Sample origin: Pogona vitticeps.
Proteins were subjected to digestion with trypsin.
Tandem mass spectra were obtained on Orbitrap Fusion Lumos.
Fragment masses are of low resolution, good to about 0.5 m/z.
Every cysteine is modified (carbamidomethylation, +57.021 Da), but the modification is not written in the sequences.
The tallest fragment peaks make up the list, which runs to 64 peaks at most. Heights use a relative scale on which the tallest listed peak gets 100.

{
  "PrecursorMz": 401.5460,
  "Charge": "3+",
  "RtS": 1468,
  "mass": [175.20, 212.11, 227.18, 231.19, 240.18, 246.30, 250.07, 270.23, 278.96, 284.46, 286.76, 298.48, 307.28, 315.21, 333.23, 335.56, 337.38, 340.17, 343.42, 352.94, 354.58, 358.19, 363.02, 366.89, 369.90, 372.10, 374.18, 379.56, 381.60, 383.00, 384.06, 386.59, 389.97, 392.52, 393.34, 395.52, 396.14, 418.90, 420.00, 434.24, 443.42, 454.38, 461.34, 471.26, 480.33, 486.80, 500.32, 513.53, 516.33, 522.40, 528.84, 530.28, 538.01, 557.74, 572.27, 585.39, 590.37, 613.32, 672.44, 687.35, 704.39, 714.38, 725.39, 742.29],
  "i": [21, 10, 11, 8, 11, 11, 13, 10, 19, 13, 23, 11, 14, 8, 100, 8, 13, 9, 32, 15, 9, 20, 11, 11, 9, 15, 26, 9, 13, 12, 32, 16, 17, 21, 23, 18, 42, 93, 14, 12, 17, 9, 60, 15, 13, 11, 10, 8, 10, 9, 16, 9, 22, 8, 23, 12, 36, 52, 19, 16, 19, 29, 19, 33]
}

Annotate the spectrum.
175.20 y1; 227.18 b2-NH3; 246.30 y2; 307.28 b6²⁺; 315.21 y3-H2O; 333.23 y3; 352.94 y6²⁺; 461.34 y4; 480.33 y9²⁺; 590.37 y5; 613.32 b6; 704.39 y6; 742.29 b7

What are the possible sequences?
SRGTPNEKSAR
Estimated confidence: very strong

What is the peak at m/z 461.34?
m/z 461.34 is identified as y4, representing the last 4 residues (KSAR), charge 1+.